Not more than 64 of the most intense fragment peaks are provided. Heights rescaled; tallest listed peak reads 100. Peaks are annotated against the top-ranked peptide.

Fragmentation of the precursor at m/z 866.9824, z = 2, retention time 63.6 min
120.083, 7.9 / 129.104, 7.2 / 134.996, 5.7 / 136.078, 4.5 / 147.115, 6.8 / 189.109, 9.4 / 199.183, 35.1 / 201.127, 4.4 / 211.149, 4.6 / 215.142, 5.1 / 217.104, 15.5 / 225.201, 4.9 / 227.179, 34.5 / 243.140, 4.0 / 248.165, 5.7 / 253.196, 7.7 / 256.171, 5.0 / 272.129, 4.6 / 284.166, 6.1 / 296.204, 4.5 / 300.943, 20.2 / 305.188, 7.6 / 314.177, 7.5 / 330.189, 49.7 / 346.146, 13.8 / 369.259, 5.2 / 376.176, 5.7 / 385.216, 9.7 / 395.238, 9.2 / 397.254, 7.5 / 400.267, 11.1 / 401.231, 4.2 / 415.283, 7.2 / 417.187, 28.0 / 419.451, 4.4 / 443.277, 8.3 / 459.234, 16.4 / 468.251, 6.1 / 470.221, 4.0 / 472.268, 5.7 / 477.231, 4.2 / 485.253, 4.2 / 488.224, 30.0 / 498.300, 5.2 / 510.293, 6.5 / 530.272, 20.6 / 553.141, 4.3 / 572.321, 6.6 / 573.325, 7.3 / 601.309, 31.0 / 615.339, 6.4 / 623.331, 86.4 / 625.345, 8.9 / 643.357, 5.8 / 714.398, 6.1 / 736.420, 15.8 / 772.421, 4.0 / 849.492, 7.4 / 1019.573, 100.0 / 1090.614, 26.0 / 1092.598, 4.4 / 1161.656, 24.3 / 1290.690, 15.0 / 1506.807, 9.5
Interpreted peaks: 120.083 [Imm-F], 129.104 [y1-H2O], 147.115 [y1], 189.109 [int(IC-CO)], 199.183 [a2], 211.149 [int(LP)], 215.142 [int(IE-CO)], 217.104 [int(IC)], 227.179 [b2], 243.140 [int(IE)], 248.165 [y2], 272.129 [int(EAA)], 284.166 [int(PSV)], 314.177 [int(IEA)], 330.189 [b3], 346.146 [int(CIE)], 376.176 [int(PMF)], 385.216 [int(IEAA)], 395.238 [y3], 397.254 [int(PSVL)], 415.283 [a4], 417.187 [int(CIEA)], 443.277 [b4], 459.234 [int(ICIE)], 510.293 [y9++], 572.321 [b5], 623.331 [y5], 625.345 [b6-H2O], 643.357 [b6], 714.398 [b7], 736.420 [y6], 1019.573 [y9], 1090.614 [y10], 1161.656 [y11], 1290.690 [y12], 1506.807 [y14]
Putative IDs: {"IICIEAAPSVLPMFTK": "99%"}
Elemental formula: C80H133N17O21S2
Precursor mass error: +11.5 ppm
Matched intensity: 73%
Bond coverage: 11 of 15
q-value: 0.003
Measured neutral mass: 1731.950 Da

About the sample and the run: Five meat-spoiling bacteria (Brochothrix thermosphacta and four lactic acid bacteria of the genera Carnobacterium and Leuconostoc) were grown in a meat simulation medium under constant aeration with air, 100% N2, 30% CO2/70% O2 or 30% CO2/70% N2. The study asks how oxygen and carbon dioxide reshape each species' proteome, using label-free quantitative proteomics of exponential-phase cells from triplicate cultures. Experimental condition: material: bacterial cells; medium: meat simulation medium; time: exponential growth phase. enzyme=trypsin. Spectra were recorded on Q Exactive HF-X using HCD fragmentation.